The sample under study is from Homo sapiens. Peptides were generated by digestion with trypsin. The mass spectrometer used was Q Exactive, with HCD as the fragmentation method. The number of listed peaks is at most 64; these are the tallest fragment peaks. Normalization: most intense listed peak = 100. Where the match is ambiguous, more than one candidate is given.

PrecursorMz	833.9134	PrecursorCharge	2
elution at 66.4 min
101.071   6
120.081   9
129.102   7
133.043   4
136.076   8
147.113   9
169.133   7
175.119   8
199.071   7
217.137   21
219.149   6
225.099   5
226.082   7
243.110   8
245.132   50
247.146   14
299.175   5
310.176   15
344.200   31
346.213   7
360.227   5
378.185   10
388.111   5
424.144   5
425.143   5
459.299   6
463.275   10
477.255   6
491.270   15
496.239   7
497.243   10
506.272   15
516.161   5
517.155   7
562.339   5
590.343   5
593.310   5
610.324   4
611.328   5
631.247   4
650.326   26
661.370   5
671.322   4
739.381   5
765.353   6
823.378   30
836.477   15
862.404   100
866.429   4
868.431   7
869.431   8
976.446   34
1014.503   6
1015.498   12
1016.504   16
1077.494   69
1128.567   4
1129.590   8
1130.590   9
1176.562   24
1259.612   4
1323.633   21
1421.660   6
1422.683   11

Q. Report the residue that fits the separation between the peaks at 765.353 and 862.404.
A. A difference of 97.051 is observed; it matches proline (P), residue mass 97.053.

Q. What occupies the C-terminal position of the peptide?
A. Arginine, symbol R.

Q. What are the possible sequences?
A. LMVFVTNPDGSPAYR - confident

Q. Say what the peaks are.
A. 175.119 is y1; 506.272 is y4; 593.310 is y5; 650.326 is y6; 765.353 is y7; 862.404 is y8; 976.446 is y9; 1077.494 is y10; 1176.562 is y11; 1323.633 is y12; 245.132 is b2; 344.200 is b3; 491.270 is b4; 590.343 is b5; 217.137 is a2; 463.275 is a4; 562.339 is a5; 219.149 is int VF-CO; 247.146 is int VF; 346.213 is int VFV; 378.185 is int MVF; 477.255 is int MVFV; 120.081 is Imm-F; 136.076 is Imm-Y

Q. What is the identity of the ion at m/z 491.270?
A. The peak at m/z 491.270 is the ion b4, which here means the first 4 residues (LMVF), charge 1+.

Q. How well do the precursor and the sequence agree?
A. Calculation gives m/z 833.9165, hence an error of -3.7 ppm.

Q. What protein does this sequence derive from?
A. Complement C3 (C3, P01024), residues 372 to 386.